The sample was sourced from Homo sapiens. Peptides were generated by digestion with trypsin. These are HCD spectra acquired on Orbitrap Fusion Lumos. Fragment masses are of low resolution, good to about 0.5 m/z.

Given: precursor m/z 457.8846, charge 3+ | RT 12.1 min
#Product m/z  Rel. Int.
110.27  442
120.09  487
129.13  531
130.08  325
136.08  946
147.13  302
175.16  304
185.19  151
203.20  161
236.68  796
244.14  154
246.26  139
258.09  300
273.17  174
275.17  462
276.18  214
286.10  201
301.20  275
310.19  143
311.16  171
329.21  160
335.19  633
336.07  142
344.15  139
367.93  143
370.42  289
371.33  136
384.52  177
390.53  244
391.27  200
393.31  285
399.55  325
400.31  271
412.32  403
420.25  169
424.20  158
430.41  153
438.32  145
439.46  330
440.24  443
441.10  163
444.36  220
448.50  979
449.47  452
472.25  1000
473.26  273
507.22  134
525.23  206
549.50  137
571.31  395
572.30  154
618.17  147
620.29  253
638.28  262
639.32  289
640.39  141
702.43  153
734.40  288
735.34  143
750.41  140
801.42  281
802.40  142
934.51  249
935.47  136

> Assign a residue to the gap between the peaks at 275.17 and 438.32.
gap=163.15; residue=tyrosine (Y); residue mass=163.06

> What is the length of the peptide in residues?
It has 11 residues.

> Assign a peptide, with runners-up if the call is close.
HHYSLYVHGCR (prob. 99%)

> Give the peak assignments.
175.16 → y1
335.19 → y3
472.25 → y4
236.68 → y4^2
571.31 → y5
286.10 → y5^2
734.40 → y6
367.93 → y6^2
424.20 → y7^2
934.51 → y8
549.50 → y9^2
618.17 → y10^2
412.32 → y10^3
275.17 → b2
438.32 → b3
525.23 → b4
638.28 → b5
801.42 → b6
420.25 → b3-H2O
507.22 → b4-H2O
620.29 → b5-H2O
136.08 → Imm-Y
473.26 → y4 13C
572.30 → y5 13C
735.34 → y6 13C
802.40 → b6 13C
935.47 → y8 13C

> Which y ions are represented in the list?
y1, y3, y4, y5, y6, y7, y8, y9 and y10.

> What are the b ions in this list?
b2, b3, b4, b5 and b6.

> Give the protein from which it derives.
Calsyntenin-1 (CLSTN1, O94985), residues 416 to 426.

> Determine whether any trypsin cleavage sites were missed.
None present.